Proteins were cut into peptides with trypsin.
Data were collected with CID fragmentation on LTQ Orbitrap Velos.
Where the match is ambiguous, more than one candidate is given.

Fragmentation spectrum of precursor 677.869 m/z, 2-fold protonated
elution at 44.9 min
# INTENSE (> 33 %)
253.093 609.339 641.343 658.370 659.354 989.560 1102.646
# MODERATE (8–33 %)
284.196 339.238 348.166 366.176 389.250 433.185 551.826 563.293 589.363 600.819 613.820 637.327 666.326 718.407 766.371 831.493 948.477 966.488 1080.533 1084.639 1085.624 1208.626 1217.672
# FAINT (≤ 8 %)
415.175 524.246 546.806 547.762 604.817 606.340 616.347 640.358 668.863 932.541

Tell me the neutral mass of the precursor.
It comes to 1353.723 Da, via (m/z − 1.00728) × 2.

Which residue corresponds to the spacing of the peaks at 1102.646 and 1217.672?
The difference is 115.026, which corresponds to aspartate (D), residue mass 115.027.

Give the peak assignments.
389.25 (y(3)), 589.36 (y(5)), 718.41 (y(6)), 831.49 (y(7)), 932.54 (y(8)), 989.56 (y(9)), 1102.65 (y(10)), 551.83 (y(10)++), 1217.67 (y(11)), 609.34 (y(11)++), 253.09 (b(2)), 366.18 (b(3)), 524.25 (b(5)), 637.33 (b(6)), 766.37 (b(7)), 966.49 (b(9)), 1080.53 (b(10)), 1208.63 (b(11)), 604.82 (b(11)++), 1084.64 (y(10)-H2O), 1085.62 (y(10)-NH3), 348.17 (b(3)-H2O), 948.48 (b(9)-H2O), 668.86 (precursor-H2O++)

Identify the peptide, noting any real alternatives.
HDIGTLESINKK (0.99)